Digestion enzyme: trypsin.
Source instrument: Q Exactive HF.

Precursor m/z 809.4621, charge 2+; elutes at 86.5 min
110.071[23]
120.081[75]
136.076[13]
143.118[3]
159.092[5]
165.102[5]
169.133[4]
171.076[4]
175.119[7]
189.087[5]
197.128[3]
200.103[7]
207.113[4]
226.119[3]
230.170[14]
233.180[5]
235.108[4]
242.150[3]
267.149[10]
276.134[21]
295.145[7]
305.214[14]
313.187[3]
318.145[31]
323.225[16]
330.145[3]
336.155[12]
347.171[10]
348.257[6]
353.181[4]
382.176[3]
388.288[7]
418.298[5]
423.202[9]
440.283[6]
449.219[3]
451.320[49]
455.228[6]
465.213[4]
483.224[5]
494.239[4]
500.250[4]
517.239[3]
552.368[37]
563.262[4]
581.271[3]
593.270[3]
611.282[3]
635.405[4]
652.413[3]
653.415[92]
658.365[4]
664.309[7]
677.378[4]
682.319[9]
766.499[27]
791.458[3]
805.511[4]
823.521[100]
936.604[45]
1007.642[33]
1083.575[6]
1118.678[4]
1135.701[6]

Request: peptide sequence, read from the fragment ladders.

The uncharged mass of the precursor at m/z 809.4621 (2+) is 1616.910 Da.

From the C-terminus, the y series, with water plus one proton (19.018) as its origin:
y1 451.320: +432.302 = K(+304.21)
y2 552.368: +101.048 = T
y3 653.415: +101.047 = T
y4 766.499: +113.084 = L/I
y5 823.521: +57.022 = G
y6 936.604: +113.083 = L/I
y7 1007.642: +71.038 = A
y8 1135.701: +128.059 = Q
Between the last y ion and the whole peptide (MH+): 482.22 = a stretch that the mass alone does not identify

b series, N-terminal residue first, counted from a proton (1.007):
b2 189.087: +188.080 = perhaps G + M, or S + T (order unknown)
b3 336.155: +147.068 = F
b4 483.224: +147.069 = F
b5 611.282: +128.058 = Q
b6 682.319: +71.037 = A

Together the steps give <188.080>FFQALGLTTK(tmtpro), with each open stretch written as its mass. Leu and Ile weigh the same, so both are written L.

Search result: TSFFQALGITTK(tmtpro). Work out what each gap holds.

188.080: TS, 188.080 by calculation
Total: 1616.910 Da calculated, 1616.910 Da from the precursor.

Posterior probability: 99%
Peak labels:
823.521 → y5
653.415 → y3
120.081 → imm F
451.320 → y1
936.604 → y6
552.368 → y2
1007.642 → y7
318.145 → b3-H2O
766.499 → y4
276.134 → int(FQ)
305.214 → tag ion
336.155 → b3
347.171 → int(FQA)
267.149 → int(FF-CO)
682.319 → b6
423.202 → int(FFQ)
664.309 → b6-H2O
295.145 → int(FF)
200.103 → int(QA)
1135.701 → y8
455.228 → a4
189.087 → b2
483.224 → b4
805.511 → y5-H2O
494.239 → int(FFQA)
235.108 → int(SF)
171.076 → b2-H2O
1118.678 → y8-NH3
465.213 → b4-H2O
635.405 → y3-H2O
207.113 → int(SF-CO)
313.187 → int(QAL)
611.282 → b5
242.150 → int(ALG)
593.270 → b5-H2O
382.176 → int(SFF)